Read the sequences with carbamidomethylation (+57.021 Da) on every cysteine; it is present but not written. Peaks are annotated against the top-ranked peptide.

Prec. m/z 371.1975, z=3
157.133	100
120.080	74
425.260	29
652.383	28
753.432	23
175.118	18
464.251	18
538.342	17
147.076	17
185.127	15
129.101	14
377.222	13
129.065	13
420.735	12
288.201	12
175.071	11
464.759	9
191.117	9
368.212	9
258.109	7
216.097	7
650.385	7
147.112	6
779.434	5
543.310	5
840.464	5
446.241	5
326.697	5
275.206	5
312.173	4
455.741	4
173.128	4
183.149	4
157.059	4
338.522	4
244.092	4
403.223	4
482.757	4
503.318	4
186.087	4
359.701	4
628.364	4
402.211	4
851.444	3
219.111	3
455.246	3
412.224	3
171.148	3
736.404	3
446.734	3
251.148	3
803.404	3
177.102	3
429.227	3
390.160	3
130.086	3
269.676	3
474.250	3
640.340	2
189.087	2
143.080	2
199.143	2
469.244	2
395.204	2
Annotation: imm. F = 120.080, y1-H2O = 129.101, y1-NH3 = 130.086, y1 = 147.112, a2 = 191.117, b2 = 219.111, y2 = 275.206, y8-NH3++ = 474.250, y8++ = 482.757, y4 = 503.318, y5 = 650.385, y6 = 779.434
First choice: FANEFEVKK
Assignment confidence: firm, 99%
Elemental formula: C52H78N12O15; Precursor mass error: -0.3 ppm; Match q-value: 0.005; Protein match: Eukaryotic translation initiation factor 2-alpha kinase pek-1 (pek-1, Q19192); Neutral mass: 1110.571 Da

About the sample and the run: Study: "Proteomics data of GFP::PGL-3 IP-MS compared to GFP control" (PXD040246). organism=Caenorhabditis elegans. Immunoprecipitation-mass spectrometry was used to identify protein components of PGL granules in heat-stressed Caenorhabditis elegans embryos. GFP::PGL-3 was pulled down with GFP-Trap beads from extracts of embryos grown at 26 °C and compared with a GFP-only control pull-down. The sample: material: embryos; treatment: heat stress (26 °C); extract: GFP-Trap immunoprecipitation. Protease for the digest: trypsin. MS2 spectra: HCD, acquired on Orbitrap Exploris 480.